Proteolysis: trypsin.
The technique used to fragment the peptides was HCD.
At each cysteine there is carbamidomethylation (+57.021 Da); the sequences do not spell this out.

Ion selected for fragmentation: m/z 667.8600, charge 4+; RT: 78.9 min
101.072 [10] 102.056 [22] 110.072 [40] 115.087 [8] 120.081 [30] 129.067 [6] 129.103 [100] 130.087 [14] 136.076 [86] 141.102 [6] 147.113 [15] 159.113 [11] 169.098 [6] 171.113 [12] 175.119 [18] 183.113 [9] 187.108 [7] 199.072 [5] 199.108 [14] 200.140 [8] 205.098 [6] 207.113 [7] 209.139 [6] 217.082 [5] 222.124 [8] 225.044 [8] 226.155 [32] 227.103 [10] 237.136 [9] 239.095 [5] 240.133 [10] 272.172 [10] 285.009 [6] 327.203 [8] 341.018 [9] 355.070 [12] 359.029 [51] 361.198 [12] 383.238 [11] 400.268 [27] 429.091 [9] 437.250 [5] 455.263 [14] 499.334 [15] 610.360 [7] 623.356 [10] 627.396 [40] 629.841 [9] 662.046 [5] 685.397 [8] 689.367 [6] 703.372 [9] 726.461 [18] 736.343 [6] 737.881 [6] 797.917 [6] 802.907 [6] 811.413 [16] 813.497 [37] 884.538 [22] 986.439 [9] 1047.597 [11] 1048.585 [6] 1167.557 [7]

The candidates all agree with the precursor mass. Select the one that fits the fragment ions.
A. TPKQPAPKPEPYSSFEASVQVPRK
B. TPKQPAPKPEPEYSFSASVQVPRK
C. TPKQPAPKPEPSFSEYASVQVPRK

C, namely TPKQPAPKPEPSFSEYASVQVPRK. Matching the b and y ions to the spectrum gives 12 for A, 12 for B and 16 for C.

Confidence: confident
Peaks accounted for:
- y1, 147.113
- y3, 400.268
- y4, 499.334
- y5, 627.396
- y6, 726.461
- y7, 813.497
- y8, 884.538
- y9, 1047.597
- y14²⁺, 797.917
- b2, 199.108
- b3, 327.203
- b4, 455.263
- b6, 623.356
- b12²⁺, 629.841
- b13²⁺, 703.372
- b15²⁺, 811.413
- y1-H2O, 129.103
- y1-NH3, 130.087
- y3-NH3, 383.238
- y5-NH3, 610.360
- b4-H2O, 437.250
- b14-H2O²⁺, 737.881
- b15-NH3²⁺, 802.907
- a2, 171.113
- internal-PA-CO, 141.102
- internal-SV-CO, 159.113
- internal-PA, 169.098
- internal-SV, 187.108
- internal-SE-H2O, 199.072
- internal-SE, 217.082
- internal-PK, 226.155
- internal-PE, 227.103
- Imm-Q, 101.072
- Imm-E, 102.056
- Imm-F, 120.081
- Imm-Y, 136.076